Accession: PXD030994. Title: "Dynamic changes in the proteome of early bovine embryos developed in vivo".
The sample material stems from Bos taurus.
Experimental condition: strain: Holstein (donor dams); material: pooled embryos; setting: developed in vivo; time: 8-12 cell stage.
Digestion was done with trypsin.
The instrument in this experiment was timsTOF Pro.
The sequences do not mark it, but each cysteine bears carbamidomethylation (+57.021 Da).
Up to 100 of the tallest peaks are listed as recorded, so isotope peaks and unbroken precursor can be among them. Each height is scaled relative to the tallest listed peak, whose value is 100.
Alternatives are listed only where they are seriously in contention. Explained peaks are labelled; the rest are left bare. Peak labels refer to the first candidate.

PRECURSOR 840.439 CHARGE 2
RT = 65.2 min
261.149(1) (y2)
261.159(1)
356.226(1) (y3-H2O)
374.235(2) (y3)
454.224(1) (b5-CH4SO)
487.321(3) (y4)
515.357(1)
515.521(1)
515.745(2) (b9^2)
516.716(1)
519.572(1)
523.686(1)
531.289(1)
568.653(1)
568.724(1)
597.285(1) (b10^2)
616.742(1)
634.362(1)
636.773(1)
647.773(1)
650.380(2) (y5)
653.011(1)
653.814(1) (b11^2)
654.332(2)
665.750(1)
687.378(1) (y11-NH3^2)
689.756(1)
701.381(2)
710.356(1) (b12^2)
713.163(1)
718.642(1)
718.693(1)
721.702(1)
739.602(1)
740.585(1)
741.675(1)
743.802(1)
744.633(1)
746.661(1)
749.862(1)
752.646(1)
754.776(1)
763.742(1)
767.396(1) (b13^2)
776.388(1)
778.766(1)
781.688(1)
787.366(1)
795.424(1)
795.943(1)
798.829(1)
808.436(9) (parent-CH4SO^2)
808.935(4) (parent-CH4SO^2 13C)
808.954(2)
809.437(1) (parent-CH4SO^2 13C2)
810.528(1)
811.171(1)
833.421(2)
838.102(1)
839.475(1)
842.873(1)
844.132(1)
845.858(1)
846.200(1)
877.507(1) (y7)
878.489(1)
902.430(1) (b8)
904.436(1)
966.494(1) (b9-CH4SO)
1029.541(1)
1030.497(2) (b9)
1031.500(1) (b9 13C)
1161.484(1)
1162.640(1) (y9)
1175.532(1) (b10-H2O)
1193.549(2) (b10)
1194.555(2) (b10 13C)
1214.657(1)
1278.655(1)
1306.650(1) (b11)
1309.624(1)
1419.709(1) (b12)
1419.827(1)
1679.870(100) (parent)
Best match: M[+15.9949]AALDREVQYLLNK
Confidence: probable
Modified residues: oxidation on M1
Elemental formula: C73H122N20O23S
Theoretical neutral mass: 1678.8712 Da
Explained intensity: 77%
Bonds covered: 8 of 13
Protein: Hypoxia up-regulated protein 1 (HYOU1, A0A3Q1MJM1)
Position in protein: 942-955
Order not shown by the fragments: M1-D5, R6-E7